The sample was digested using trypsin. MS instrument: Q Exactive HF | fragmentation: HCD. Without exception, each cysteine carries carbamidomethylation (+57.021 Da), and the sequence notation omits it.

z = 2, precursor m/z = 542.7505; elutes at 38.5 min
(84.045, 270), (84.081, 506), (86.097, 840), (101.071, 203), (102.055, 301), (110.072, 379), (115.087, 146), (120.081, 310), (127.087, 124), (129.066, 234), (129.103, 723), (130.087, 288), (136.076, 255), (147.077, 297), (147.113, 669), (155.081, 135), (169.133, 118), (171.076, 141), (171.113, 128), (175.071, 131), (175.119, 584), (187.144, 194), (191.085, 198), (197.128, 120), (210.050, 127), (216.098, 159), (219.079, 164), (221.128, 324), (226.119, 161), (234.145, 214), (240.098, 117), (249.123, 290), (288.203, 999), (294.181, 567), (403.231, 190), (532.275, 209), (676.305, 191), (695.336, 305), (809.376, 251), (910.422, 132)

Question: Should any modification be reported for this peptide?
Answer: No, none.

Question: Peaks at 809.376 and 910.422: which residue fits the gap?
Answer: The distance between the peaks is 101.046, which fits the residue mass of threonine (T), 101.048.

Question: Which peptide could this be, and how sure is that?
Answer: {"SSTNYEDIR": "99%"}

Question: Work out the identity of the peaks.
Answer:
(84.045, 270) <imm. E-H2O>, (84.081, 506) <?>, (86.097, 840) <imm. L/I>, (101.071, 203) <?>, (102.055, 301) <imm. E>, (110.072, 379) <?>, (115.087, 146) <?>, (120.081, 310) <?>, (127.087, 124) <?>, (129.066, 234) <?>, (129.103, 723) <?>, (130.087, 288) <?>, (136.076, 255) <imm. Y>, (147.077, 297) <a2>, (147.113, 669) <?>, (155.081, 135) <?>, (169.133, 118) <?>, (171.076, 141) <?>, (171.113, 128) <?>, (175.071, 131) <b2>, (175.119, 584) <y1>, (187.144, 194) <?>, (191.085, 198) <?>, (197.128, 120) <?>, (210.050, 127) <?>, (216.098, 159) <?>, (219.079, 164) <?>, (221.128, 324) <?>, (226.119, 161) <?>, (234.145, 214) <?>, (240.098, 117) <?>, (249.123, 290) <?>, (288.203, 999) <y2>, (294.181, 567) <?>, (403.231, 190) <y3>, (532.275, 209) <y4>, (676.305, 191) <?>, (695.336, 305) <y5>, (809.376, 251) <y6>, (910.422, 132) <y7>

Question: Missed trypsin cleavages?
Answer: None were missed.

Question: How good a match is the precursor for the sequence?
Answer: Computed m/z 542.7489, giving +2.9 ppm error.